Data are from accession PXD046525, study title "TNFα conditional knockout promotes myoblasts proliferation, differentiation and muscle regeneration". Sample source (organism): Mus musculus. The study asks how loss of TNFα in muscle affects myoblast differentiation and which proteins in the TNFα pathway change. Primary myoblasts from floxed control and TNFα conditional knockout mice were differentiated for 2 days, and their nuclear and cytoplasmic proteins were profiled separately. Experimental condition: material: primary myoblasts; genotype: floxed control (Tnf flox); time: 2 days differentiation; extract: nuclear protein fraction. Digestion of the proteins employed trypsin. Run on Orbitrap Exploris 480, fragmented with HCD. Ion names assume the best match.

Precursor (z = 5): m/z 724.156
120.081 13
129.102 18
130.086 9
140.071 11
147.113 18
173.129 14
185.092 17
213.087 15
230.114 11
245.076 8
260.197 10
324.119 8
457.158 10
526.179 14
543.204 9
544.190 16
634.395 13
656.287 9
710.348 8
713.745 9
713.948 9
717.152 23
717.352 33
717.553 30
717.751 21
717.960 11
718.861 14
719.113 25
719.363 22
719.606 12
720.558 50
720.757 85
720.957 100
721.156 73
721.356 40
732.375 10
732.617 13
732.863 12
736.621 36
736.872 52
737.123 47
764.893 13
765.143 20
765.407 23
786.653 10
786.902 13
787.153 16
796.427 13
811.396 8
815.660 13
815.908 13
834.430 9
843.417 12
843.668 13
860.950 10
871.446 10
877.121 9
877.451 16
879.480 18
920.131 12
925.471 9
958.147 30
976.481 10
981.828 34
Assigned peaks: prec-NH3⁵⁺ isotope at 720.957, prec-NH3⁵⁺ at 720.757, prec-NH3⁵⁺ 2nd isotope at 721.156, prec-H2O⁵⁺ at 720.558, prec-NH3⁵⁺ 3rd isotope at 721.356, y25³⁺ at 981.828, y24³⁺ at 958.147, y1-H2O at 129.102, y1 at 147.113, y7 at 879.480, y22³⁺ isotope at 877.451, b5-NH3 at 544.190, b2-NH3 at 213.087, y13²⁺ at 796.427, y5 at 634.395, immonium F at 120.081, y23³⁺ at 920.131, b2 at 230.114, b4-NH3 at 457.158, y14²⁺ at 860.950, y2 at 260.197, b5-H2O at 543.204, b6-H2O at 656.287, y15²⁺ at 925.471, y22³⁺ at 877.121, y1-NH3 at 130.086, y21³⁺ at 834.430
Possible peptides:
1) QTEDSLANEQDHLASKEEELKDVQNMNFLLK: 90%
Monoisotopic mass: 3615.7363 Da; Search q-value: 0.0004; From protein: Kinectin (Ktn1, Q61595); Residues: 621-651